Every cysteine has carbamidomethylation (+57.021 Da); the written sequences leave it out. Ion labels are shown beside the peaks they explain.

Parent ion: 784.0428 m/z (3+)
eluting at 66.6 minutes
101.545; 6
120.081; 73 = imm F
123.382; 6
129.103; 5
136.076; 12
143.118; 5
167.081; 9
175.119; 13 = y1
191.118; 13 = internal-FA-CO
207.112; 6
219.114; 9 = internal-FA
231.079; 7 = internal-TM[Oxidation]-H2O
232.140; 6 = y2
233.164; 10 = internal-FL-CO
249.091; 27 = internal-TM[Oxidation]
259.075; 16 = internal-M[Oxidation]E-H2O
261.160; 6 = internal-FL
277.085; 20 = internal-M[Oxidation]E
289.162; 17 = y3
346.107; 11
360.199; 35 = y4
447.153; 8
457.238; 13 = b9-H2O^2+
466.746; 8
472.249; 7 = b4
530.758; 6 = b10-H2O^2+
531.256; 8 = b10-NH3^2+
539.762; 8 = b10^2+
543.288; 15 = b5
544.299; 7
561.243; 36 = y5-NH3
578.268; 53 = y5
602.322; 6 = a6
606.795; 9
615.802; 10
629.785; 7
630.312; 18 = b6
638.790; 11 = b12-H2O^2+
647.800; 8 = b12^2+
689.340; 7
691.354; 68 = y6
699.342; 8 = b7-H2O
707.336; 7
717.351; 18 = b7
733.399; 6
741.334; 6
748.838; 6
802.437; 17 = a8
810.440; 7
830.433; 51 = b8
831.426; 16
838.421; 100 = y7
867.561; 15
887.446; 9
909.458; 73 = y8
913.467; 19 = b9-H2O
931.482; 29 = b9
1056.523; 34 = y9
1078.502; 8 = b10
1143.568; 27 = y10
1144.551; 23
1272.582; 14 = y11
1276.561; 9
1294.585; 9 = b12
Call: DRLSASSLTM[Oxidation]ESFAFLW[Dioxidation]AGGR (confidence 90%)
Calculated monoisotopic mass: 2349.1059 Da; Explained intensity: 80%; Bond coverage: 17 of 20; Protein: Heterogeneous nuclear ribonucleoprotein U (Hnrnpu, Q8VEK3); Species: Mus musculus; Measured neutral mass: 2349.107 Da

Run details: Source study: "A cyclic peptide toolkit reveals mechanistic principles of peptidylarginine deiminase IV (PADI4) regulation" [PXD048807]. The analysed material came from Mus musculus. Experimental condition: strain: E14 mouse embryonic stem cells; material: cell lysate; genotype: stable expression of human PADI4; extract: cyclic peptide pull-down. Cleavage enzyme: trypsin. MS2 spectra: HCD, acquired on Q Exactive.